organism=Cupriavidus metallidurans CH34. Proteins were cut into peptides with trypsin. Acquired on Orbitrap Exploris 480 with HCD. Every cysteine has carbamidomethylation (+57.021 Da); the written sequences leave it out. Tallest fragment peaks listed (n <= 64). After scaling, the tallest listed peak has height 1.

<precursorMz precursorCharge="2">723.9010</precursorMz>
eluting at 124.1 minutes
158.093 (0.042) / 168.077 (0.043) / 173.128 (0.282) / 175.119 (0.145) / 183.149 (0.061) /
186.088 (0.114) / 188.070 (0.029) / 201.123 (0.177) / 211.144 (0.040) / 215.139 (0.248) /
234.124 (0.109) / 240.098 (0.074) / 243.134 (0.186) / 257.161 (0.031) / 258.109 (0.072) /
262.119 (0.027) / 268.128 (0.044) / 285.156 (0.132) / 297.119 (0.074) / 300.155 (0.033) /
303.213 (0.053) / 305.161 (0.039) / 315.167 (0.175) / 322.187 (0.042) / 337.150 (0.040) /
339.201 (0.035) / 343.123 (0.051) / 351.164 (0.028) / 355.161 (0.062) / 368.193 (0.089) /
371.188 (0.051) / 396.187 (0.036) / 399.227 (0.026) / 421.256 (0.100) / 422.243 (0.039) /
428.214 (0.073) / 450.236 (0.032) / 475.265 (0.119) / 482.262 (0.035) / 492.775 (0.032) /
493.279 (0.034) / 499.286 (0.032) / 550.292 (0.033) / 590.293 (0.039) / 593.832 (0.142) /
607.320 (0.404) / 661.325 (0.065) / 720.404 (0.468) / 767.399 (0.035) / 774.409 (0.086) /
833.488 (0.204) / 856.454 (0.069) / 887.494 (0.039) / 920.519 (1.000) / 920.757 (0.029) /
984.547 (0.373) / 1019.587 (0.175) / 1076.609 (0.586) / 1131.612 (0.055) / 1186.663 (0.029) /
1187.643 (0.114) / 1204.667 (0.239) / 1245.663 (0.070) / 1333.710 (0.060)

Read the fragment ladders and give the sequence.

For precursor m/z 723.9010 and charge 2+: neutral mass 1445.787 Da.

y ladder, read from the C-terminal end, beginning with water plus a proton (19.018):
y1 175.119: +156.101 = R
y2 322.187: +147.068 = F
y3 421.256: +99.069 = V
y4 550.292: +129.036 = E
y5 607.320: +57.028 = G
y6 720.404: +113.084 = L/I
y7 833.488: +113.084 = L/I
y8 920.519: +87.031 = S
y9 1019.587: +99.068 = V
y10 1076.609: +57.022 = G
y11 1204.667: +128.058 = Q
y12 1333.710: +129.043 = E
From the last y ion to the whole peptide (MH+): 113.08 = L/I

b series | from N-terminus | start H+ (1.007):
b2 243.134: +242.127 = a gap (could be E + L/I, or K + N, in either order)
b4 428.214: +185.080 = a gap (could be A + N, or G + Q, in either order)

The peptide that matches is IEQGVSILGEVFR, with a calculated mass of 1445.788 Da. The ladders do not distinguish L from I.

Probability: 0.99
Peak identities:
  158.093 y1-NH3
  173.128 internal-SI-CO
  175.119 y1
  186.088 internal-QG
  201.123 internal-SI
  215.139 a2
  240.098 internal-EQ-H2O
  243.134 b2
  258.109 internal-EQ
  285.156 internal-QGV
  300.155 internal-LGE
  305.161 y2-NH3
  322.187 y2
  399.227 internal-LGEV
  421.256 y3
  428.214 b4
  550.292 y4
  590.293 y5-NH3
  593.832 y11-H2O++
  607.320 y5
  720.404 y6
  833.488 y7
  920.519 y8
  1019.587 y9
  1076.609 y10
  1186.663 y11-H2O
  1187.643 y11-NH3
  1204.667 y11
  1333.710 y12